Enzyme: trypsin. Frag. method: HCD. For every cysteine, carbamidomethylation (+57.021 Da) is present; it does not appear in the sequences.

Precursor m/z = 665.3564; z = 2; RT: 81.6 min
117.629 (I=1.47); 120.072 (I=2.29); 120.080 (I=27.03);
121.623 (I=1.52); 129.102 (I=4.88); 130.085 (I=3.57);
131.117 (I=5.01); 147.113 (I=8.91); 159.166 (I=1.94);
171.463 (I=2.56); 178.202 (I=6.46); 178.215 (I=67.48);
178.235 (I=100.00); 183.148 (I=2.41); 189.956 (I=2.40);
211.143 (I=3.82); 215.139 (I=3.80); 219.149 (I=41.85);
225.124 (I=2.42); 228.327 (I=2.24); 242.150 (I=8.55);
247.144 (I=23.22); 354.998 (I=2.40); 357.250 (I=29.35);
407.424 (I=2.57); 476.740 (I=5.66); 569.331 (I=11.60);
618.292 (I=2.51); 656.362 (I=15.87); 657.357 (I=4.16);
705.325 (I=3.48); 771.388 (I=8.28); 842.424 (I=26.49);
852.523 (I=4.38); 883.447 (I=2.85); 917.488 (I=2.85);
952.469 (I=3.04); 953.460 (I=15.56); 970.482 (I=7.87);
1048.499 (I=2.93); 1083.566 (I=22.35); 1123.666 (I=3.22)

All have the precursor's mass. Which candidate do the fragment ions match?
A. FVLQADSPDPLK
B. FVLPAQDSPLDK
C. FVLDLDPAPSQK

Which one? A, FVLQADSPDPLK.

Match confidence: confident
Assignments: 120.080 [immonium F]; 129.102 [y1-H2O]; 130.085 [y1-NH3]; 147.113 [y1]; 183.148 [int PL-CO]; 211.143 [int PL]; 219.149 [a2]; 242.150 [int LQ]; 247.144 [b2]; 357.250 [y3]; 476.740 [y9-H2O²⁺]; 569.331 [y5]; 656.362 [y6]; 771.388 [y7]; 842.424 [y8]; 952.469 [y9-H2O]; 953.460 [y9-NH3]; 970.482 [y9]; 1083.566 [y10]